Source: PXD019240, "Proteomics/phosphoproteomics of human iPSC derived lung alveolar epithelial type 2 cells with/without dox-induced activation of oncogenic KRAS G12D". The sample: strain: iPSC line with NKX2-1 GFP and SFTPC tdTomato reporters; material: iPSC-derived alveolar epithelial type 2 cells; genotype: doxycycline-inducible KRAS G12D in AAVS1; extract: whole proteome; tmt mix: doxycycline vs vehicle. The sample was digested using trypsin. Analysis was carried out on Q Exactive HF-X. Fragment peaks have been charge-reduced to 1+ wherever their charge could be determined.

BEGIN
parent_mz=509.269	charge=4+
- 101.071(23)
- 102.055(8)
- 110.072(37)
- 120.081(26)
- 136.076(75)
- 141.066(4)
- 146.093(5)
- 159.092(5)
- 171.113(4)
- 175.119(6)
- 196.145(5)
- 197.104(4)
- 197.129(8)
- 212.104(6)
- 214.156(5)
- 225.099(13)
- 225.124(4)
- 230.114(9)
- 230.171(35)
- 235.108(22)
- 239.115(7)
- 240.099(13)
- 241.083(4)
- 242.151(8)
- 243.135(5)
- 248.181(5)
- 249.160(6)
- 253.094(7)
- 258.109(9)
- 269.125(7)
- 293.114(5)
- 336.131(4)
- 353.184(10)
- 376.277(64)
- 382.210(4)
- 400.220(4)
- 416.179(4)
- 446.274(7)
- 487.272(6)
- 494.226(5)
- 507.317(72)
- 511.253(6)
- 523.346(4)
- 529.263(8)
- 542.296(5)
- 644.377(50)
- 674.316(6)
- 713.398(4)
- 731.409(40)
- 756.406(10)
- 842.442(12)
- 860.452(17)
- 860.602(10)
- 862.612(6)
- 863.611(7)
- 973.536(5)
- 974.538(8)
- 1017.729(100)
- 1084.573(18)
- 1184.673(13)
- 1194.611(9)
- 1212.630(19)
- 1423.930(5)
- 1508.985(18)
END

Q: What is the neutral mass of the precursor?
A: Evaluating 4 × (m/z − 1.00728) gives 2033.047 Da.

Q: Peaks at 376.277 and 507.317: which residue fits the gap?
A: A difference of 131.040 is observed; it matches methionine (M), residue mass 131.040.

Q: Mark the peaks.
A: y1 (376.28), y2 (507.32), y3 (644.38), y4 (731.41), y5 (860.45), y6 (973.54), y6^2 (487.27), b2 (171.11), b4 (400.22), b5 (529.26), y4-18 (713.40), y5-18 (842.44), y7-17 (1084.57), y7-18^2 (542.30), y8-17 (1212.63), b4-18 (382.21), b5-18 (511.25), b6-18 (674.32), SH-28 internal (197.10), TQ-18 internal (212.10), LQ-28 internal (214.16), SH internal (225.10), LE-18 internal (225.12), TQ internal (230.11), QE-18 internal (240.10), LQ internal (242.15), LE internal (243.14), QE internal (258.11), EY internal (293.11), GTQE internal (416.18), imm Q (101.07), imm E (102.06), imm H (110.07), imm Y (136.08), intact tag (230.17)

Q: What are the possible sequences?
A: LGTQEYLQQLESHMK(tmt)
Assignment confidence: confident, 99%

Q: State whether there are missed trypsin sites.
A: None.

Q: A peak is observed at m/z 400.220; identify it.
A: The peak at m/z 400.220 is the ion b4, which here means the first 4 residues (LGTQ), charge 1+.

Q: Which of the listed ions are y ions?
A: y1, y2, y3, y4, y5 and y6.